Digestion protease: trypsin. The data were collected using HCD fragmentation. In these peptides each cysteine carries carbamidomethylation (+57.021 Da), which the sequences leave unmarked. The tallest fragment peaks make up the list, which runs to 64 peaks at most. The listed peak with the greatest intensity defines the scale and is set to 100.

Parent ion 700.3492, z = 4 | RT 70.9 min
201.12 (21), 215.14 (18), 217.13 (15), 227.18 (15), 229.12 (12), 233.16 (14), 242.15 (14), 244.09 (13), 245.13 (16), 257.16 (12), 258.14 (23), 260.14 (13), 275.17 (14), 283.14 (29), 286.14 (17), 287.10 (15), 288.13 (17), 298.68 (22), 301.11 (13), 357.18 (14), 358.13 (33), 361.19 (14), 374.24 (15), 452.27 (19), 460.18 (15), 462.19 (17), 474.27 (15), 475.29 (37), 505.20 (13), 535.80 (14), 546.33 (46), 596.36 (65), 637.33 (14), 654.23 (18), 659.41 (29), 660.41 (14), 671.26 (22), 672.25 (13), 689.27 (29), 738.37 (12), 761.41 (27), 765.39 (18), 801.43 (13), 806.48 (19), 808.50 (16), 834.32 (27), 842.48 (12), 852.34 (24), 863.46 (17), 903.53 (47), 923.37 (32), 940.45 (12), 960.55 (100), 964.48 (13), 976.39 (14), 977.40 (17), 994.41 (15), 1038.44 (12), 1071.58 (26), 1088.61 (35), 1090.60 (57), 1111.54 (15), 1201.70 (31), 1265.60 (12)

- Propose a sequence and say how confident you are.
  * NGTETDAYAAVGDNAFLQGPFIATVQK [99%]

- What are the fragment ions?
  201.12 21 internal TV
215.14 18 none
217.13 15 none
227.18 15 none
229.12 12 none
233.16 14 none
242.15 14 internal LQ
244.09 13 none
245.13 16 a3
257.16 12 y2-H2O
258.14 23 y2-NH3
260.14 13 none
275.17 14 y2
283.14 29 none
286.14 17 none
287.10 15 internal GDN
288.13 17 none
298.68 22 none
301.11 13 internal DNA
357.18 14 none
358.13 33 internal GDNA
361.19 14 none
374.24 15 y3
452.27 19 y8(2+)
460.18 15 none
462.19 17 none
474.27 15 none
475.29 37 y4
505.20 13 none
535.80 14 y10-H2O(2+)
546.33 46 y5
596.36 65 none
637.33 14 none
654.23 18 none
659.41 29 y6
660.41 14 none
671.26 22 b7-H2O
672.25 13 b7-NH3
689.27 29 b7
738.37 12 none
761.41 27 none
765.39 18 none
801.43 13 none
806.48 19 y7
808.50 16 none
834.32 27 b8-H2O
842.48 12 none
852.34 24 b8
863.46 17 none
903.53 47 y8
923.37 32 b9
940.45 12 none
960.55 100 y9
964.48 13 none
976.39 14 b10-H2O
977.40 17 b10-H2O M+1
994.41 15 b10
1038.44 12 none
1071.58 26 y10-NH3
1088.61 35 y10
1090.60 57 none
1111.54 15 none
1201.70 31 y11
1265.60 12 none

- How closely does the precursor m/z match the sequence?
  Against the calculated m/z of 700.3462, the error is +4.2 ppm.

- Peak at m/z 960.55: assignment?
  The ion y9 accounts for m/z 960.55: the last 9 residues (GPFIATVQK), charge 1+.

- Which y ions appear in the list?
  y2, y3, y4, y5, y6, y7, y8, y9, y10 and y11.